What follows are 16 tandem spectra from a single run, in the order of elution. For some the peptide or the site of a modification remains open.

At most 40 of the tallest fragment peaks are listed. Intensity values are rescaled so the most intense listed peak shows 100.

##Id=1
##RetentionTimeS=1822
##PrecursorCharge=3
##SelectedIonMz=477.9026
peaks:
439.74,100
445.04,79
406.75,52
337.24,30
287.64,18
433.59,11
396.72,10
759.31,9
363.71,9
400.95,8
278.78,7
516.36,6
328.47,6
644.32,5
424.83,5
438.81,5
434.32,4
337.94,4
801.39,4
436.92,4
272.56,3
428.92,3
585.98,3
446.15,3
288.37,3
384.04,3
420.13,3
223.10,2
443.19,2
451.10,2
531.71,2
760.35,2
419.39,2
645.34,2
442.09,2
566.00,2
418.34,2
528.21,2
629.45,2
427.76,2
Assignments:
mz,ion
337.24,y_5 2+
516.36,y_8 2+ +TQE
396.72,y_9 3+ +R
439.74,y_10 3+ +E
400.95,b_3 +DER
759.31,b_6 +TQE
445.04,b_7 2+ +E
760.35,b_6 iso1
Ranked matches: {"DERTQEERNRV": "90%"}
Molecular formula: C55H94N22O23
Backbone bonds with an ion: 5 of 10

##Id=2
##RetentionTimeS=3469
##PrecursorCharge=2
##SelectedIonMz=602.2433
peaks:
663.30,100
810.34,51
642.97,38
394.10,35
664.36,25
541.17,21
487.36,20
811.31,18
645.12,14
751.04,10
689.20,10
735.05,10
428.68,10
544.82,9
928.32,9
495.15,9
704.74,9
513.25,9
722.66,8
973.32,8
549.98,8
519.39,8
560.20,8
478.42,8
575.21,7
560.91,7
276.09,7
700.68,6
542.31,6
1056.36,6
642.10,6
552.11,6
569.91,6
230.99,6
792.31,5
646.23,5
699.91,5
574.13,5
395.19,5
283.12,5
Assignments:
mz,ion
276.09,y_2 +KE
519.39,y_4 +NE
663.30,y_6 +GS
810.34,y_7 +F
973.32,y_8 +Y
487.36,y_8 2+
544.82,y_9 2+ +D
230.99,b_2 +DD
394.10,b_3 +Y
541.17,b_4 +F
928.32,b_8
1056.36,b_9 +K
792.31,y_7-H2O
513.25,a_4
395.19,b_3 iso1
542.31,b_4 iso1
664.36,y_6 iso1
811.31,y_7 iso1
Ranked matches: {"DDYFGSNEKE": "99%"}
Molecular formula: C51H70N12O22
Backbone bonds with an ion: 7 of 9

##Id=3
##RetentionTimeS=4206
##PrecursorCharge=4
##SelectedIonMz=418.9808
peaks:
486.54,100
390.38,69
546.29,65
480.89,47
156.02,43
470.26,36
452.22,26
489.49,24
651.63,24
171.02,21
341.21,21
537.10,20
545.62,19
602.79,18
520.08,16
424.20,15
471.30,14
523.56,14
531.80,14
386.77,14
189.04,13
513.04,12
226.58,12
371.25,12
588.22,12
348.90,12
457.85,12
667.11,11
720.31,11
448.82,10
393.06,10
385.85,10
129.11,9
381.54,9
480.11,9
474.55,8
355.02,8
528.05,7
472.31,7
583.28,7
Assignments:
mz,ion
156.02,y_1 +H
341.21,y_3 +GK
470.26,y_4 +E
583.28,y_5 +L
348.90,y_6 2+ +I
448.82,y_11 3+
486.54,y_12 3+ +I
720.31,b_6
489.49,b_8 2+ +KE
546.29,b_9 2+ +I
602.79,b_10 2+ +L
667.11,b_11 2+ +E
452.22,y_4-H2O
189.04,a_2
471.30,y_4 iso1
Ranked matches: {"DTIRSFKEILEGKH": "99%"}
Molecular formula: C74H121N21O23
Backbone bonds with an ion: 8 of 13

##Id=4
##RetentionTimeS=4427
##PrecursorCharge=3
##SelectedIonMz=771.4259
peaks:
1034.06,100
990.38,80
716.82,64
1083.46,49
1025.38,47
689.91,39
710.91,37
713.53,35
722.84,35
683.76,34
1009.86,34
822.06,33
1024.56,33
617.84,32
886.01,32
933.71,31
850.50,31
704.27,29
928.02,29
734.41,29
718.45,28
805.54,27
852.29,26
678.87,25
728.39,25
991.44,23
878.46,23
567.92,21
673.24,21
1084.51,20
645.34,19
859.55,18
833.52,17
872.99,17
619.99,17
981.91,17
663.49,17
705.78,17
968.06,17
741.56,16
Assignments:
mz,ion
567.92,b_10 2+
617.84,b_11 2+ +V
852.29,b_15 2+
933.71,b_16 2+ +Y
990.38,b_17 2+ +L
1034.06,b_18 2+ +S
1083.46,b_19 2+ +V
718.45,b_6-NH3
805.54,b_7-NH3
Ranked matches: {"DHLKKLSQIAVEKPDYLSVE": "90%"}
Molecular formula: C104H170N26O33
Backbone bonds with an ion: 7 of 19

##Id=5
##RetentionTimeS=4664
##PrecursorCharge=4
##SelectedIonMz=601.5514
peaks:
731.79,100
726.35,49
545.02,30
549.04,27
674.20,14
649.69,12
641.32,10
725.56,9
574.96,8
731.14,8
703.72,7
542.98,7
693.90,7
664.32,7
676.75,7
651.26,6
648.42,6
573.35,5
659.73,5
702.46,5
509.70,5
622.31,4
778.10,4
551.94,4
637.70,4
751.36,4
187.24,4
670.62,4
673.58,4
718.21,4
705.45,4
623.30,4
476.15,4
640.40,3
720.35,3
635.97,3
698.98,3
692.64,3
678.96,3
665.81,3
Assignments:
mz,ion
622.31,y_5
751.36,y_6 +E
Ranked matches: {"DLPHWERTGKYAVVEFC(+57.02)PKA": "75%", "DKSGFVAVDQSTTQSTKFPNVF": "10%", "anything else": "15%"}
The fragments do not clearly separate these candidates.

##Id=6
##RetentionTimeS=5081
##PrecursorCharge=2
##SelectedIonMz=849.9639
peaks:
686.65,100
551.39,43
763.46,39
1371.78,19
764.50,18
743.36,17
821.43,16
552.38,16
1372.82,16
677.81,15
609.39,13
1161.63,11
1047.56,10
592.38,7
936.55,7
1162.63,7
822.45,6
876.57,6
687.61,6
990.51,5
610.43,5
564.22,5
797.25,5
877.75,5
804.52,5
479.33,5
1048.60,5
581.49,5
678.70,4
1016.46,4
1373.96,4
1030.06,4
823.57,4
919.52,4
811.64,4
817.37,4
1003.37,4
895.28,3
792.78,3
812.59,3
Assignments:
mz,ion
551.39,y_5
763.46,y_7 +PD
876.57,y_8 +I
990.51,y_9 +N
1047.56,y_10 +G
1161.63,y_11 +N
581.49,y_11 2+
1371.78,y_13 +PI
686.65,y_13 2+
743.36,y_14 2+ +I
936.55,b_9
919.52,b_9-NH3
552.38,y_5 iso1
764.50,y_7 iso1
1048.60,y_10 iso1
1162.63,y_11 iso1
1372.82,y_13 iso1
Ranked matches: {"DVIPINGNIPDPAHVK": "99%"}
Molecular formula: C76H123N21O23
Backbone bonds with an ion: 8 of 15

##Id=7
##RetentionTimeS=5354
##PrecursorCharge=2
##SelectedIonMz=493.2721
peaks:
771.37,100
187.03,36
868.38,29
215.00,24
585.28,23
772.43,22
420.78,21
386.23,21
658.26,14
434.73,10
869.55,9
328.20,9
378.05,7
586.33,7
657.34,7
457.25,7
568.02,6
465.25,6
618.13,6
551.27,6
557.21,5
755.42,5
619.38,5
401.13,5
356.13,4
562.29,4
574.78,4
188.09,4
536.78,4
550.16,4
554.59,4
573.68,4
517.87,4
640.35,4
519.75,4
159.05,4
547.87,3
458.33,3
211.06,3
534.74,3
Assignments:
mz,ion
328.20,y_3 +PLV
457.25,y_4 +E
585.28,y_5 +K
771.37,y_6 +W
386.23,y_6 2+
215.00,b_2 +DV
401.13,b_3 +W
658.26,b_5 +KE
755.42,b_6 +P
868.38,b_7 +L
434.73,b_7 2+
640.35,b_5-H2O
187.03,a_2
159.05,W immonium
586.33,y_5 iso1
772.43,y_6 iso1
869.55,b_7 iso1
Ranked matches: {"DVWKEPLV": "99%"}
Molecular formula: C47H72N10O13
Backbone bonds with an ion: 6 of 7

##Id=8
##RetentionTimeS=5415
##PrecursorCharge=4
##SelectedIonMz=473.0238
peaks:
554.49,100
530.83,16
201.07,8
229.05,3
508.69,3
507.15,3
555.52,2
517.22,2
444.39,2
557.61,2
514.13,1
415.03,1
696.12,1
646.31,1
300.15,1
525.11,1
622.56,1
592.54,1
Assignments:
mz,ion
507.15,y_13 3+
530.83,y_14 3+ +A
554.49,y_15 3+ +A
229.05,b_2 +DL
201.07,a_2
Ranked matches: {"DLAAKFPLQKMPVFVGK": "90%"}
Molecular formula: C90H145N21O21S
Backbone bonds with an ion: 3 of 16

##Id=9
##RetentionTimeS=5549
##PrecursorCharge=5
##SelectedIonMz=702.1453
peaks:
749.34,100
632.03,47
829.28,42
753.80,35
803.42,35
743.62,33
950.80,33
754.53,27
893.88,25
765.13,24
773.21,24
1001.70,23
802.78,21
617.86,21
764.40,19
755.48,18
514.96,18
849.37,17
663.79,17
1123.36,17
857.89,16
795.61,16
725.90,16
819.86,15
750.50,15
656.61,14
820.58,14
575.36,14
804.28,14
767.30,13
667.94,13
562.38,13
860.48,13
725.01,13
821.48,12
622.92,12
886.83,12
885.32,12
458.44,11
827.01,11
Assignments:
mz,ion
656.61,y_11 2+
764.40,y_13 2+ +ES
829.28,y_14 2+ +E
893.88,y_15 2+ +E
950.80,y_16 2+ +N
667.94,y_17 3+ +T
1123.36,y_19 2+ +PF
749.34,y_19 3+
458.44,b_8 2+
514.96,b_9 2+ +I
632.03,b_11 2+ +YA
753.80,b_13 2+ +PF
617.86,b_16 3+ +TNE
803.42,y_7-H2O
804.28,y_7-H2O iso1
Ranked matches: {"DTRAKLDDIYAPFTNEEESSKFKEMLTKAE": "90%"}
Molecular formula: C153H240N38O54S
Backbone bonds with an ion: 9 of 29

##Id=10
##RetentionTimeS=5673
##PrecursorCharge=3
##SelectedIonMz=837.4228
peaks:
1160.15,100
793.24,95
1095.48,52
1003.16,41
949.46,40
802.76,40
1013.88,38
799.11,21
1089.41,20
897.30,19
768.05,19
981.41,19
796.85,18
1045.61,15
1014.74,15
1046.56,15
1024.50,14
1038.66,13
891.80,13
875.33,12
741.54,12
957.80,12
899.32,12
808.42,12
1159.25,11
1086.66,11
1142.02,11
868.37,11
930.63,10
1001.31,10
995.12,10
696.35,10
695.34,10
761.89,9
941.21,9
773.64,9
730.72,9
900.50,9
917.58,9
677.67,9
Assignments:
mz,ion
677.67,b_12 2+
741.54,b_13 2+ +Q
891.80,b_15 2+ +NW
949.46,b_16 2+ +D
1013.88,b_17 2+ +E
1095.48,b_18 2+ +Y
802.76,b_20 3+ +ES
897.30,y_7-H2O
Ranked matches: {"DLTGSQRIKKILQNWDEYESS": "90%"}
Molecular formula: C109H172N30O38
Backbone bonds with an ion: 7 of 20

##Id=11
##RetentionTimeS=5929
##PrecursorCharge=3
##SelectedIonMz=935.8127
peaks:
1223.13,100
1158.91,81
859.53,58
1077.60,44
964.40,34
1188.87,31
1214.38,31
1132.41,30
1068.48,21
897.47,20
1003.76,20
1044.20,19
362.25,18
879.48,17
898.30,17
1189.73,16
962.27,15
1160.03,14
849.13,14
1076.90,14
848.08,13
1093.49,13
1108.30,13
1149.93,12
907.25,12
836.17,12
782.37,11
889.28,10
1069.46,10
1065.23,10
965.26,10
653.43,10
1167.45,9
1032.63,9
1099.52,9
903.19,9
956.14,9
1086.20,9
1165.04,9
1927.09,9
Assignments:
mz,ion
362.25,y_3 +PFV
653.43,y_5 +YK
782.37,y_6 +E
879.48,y_7 +P
1132.41,y_17 2+
1188.87,y_18 2+ +L
859.53,y_20 3+ +AK
1099.52,b_9
907.25,b_14 2+
1927.09,b_15 +N
964.40,b_15 2+
1076.90,b_17 2+ +PE
1158.91,b_18 2+ +Y
848.08,b_20 3+ +KP
1003.76,y_15 2+ or b_16-H2O 2+
1149.93,b_18-H2O 2+ or b_18-NH3 2+
Ranked matches: {"DDAKLKEWIIEREWNPEYKPFV": "99%"}
Molecular formula: C132H193N31O37
Backbone bonds with an ion: 11 of 21

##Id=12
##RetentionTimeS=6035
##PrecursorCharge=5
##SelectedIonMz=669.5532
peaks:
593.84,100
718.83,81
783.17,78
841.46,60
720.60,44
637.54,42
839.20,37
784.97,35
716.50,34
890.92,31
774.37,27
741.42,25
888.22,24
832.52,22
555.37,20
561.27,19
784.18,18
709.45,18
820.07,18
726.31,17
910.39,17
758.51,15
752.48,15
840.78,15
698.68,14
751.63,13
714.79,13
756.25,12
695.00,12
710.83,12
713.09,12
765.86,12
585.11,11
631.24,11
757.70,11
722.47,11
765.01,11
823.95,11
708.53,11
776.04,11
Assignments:
mz,ion
890.92,b_17 2+
Ranked matches: {"DERKKAGGPGITVEELVESYGKIGFQATNLH": "90%"}
Molecular formula: C147H235N41O48
Backbone bonds with an ion: 1 of 30

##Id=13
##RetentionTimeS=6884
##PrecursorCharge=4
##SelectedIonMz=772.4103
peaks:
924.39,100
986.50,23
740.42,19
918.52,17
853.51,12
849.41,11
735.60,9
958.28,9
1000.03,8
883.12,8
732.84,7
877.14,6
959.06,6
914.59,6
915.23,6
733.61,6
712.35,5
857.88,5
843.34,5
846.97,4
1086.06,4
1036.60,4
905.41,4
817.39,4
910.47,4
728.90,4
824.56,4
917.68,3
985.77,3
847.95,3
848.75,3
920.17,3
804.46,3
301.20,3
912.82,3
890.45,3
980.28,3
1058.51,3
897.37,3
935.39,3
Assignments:
mz,ion
846.97,y_14 2+
1000.03,y_17 2+ +YAA
853.51,y_22 3+
958.28,y_25 3+ +DAQ
804.46,b_7
986.50,y_8-H2O
Ranked matches: {"DVDAQKFITAYAAFLKRSGKMTTPQWI": "90%"}
Molecular formula: C142H220N36O39S
Backbone bonds with an ion: 5 of 26

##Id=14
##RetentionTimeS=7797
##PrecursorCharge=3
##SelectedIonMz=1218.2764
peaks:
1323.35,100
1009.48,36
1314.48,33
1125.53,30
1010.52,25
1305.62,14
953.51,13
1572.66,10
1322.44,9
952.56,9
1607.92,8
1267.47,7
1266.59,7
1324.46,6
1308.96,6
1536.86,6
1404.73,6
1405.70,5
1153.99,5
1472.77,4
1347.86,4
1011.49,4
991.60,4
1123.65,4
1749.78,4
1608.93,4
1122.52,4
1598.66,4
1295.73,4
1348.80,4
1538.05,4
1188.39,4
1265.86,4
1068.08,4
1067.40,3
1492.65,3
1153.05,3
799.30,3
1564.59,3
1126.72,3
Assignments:
mz,ion
1009.48,y_12
1122.52,y_13 +L
1347.86,y_15 +PQ
1404.73,y_16 +G
1749.78,y_19 +TED
953.51,y_20 2+ +R
1123.65,y_23 2+ +NLL
799.30,b_7
1125.53,b_19 2+
1322.44,b_23 2+
991.60,y_12-H2O
952.56,b_16 2+ or y_28 3+
1010.52,y_12 iso1
1348.80,y_15 iso1
1405.70,y_16 iso1
Ranked matches: {"DAQELLEKFYIGNLLRTEDGPQLPTTGAAAGGSGY": "90%"}
Molecular formula: C161H250N42O55
Backbone bonds with an ion: 8 of 34

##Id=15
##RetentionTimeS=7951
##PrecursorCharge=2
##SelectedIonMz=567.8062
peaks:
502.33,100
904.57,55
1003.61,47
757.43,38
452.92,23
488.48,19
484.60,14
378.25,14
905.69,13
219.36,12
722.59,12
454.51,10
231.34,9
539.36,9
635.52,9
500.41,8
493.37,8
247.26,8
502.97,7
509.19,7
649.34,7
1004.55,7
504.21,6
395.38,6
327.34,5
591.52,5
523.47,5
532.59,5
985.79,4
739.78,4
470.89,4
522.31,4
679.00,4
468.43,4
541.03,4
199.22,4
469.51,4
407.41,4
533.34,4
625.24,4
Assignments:
mz,ion
231.34,y_2 +VL
378.25,y_3 +F
635.52,y_6 +TGV
722.59,y_7 +S
500.41,b_5
757.43,b_8 +TGV
904.57,b_9 +F
1003.61,b_10 +V
395.38,b_4-H2O
905.69,b_9 iso1
1004.55,b_10 iso1
Ranked matches: {"DPSISTGVFVL": "99%"}
Molecular formula: C52H83N11O17
Backbone bonds with an ion: 5 of 10

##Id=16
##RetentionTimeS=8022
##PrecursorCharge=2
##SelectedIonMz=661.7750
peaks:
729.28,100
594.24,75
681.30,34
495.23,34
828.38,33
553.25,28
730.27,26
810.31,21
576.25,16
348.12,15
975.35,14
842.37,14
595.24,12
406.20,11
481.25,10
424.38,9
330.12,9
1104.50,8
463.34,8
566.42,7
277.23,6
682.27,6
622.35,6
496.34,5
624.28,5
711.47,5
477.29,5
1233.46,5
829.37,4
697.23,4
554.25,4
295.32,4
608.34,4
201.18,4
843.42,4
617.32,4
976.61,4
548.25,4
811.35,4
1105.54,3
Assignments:
mz,ion
348.12,y_3 +EEA
495.23,y_4 +F
729.28,y_6 +SF
842.37,y_7 +L
481.25,b_4
594.24,b_5 +L
681.30,b_6 +S
828.38,b_7 +F
975.35,b_8 +F
1104.50,b_9 +E
1233.46,b_10 +E
201.18,y_2-H2O
330.12,y_3-H2O
477.29,y_4-H2O
624.28,y_5-H2O
576.25,b_5-H2O
810.31,b_7-H2O
496.34,y_4 iso1
595.24,b_5 iso1
682.27,b_6 iso1
730.27,y_6 iso1
829.37,b_7 iso1
843.42,y_7 iso1
1105.54,b_9 iso1
Ranked matches: {"DDSYLSFFEEA": "99%"}
Molecular formula: C60H79N11O23
Backbone bonds with an ion: 7 of 10

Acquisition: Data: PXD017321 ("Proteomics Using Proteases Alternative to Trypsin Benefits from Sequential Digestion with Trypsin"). Organism(s): Schizosaccharomyces pombe OY26. Sample details: strain: oy26; material: whole cell lysate; extract: in-gel digest with AspN. For digestion, Asp-N was used. The instrument in this experiment was LTQ Orbitrap Elite; ions were fragmented by CID. Fragments were measured at unit resolution, so match them within 0.5 m/z.